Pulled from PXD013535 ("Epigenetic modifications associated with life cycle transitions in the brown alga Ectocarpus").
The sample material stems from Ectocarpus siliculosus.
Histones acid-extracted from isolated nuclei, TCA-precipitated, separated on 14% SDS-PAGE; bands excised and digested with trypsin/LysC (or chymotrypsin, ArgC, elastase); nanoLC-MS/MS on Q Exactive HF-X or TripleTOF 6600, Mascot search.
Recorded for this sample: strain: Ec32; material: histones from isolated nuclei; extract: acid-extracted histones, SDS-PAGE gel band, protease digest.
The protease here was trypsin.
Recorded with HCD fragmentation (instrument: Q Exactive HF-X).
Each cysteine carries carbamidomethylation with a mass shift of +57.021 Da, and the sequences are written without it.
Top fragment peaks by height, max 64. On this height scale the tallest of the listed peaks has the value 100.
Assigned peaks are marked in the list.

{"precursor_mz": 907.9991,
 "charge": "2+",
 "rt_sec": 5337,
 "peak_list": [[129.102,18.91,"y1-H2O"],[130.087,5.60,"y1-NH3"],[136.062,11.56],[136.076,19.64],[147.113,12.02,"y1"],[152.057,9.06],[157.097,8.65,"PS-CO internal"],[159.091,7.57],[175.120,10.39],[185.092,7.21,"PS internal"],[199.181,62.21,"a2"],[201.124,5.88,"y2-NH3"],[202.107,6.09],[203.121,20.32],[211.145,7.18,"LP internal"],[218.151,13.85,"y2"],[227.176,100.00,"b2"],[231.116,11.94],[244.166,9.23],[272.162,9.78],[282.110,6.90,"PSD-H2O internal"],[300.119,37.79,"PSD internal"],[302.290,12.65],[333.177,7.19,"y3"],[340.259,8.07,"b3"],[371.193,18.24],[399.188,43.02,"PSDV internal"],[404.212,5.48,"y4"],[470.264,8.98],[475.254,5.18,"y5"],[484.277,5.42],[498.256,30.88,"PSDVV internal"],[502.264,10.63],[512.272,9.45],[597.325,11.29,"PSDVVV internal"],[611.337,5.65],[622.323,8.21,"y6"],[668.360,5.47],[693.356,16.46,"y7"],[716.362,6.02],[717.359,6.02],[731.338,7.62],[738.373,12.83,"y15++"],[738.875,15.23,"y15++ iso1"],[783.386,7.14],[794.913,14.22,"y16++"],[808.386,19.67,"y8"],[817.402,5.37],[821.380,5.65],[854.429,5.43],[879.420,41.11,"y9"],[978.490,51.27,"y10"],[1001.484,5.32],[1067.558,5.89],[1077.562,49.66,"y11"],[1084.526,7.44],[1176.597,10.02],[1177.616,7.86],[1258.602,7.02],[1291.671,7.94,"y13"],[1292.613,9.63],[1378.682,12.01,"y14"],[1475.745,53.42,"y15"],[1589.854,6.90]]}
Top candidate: IILPSDVVVADAFAADAK 99%
Elemental formula: C83H135N19O26
Matched intensity: 70%
Species: Ectocarpus siliculosus
Neutral mass: 1813.984 Da
Order not shown by the fragments: D6-V7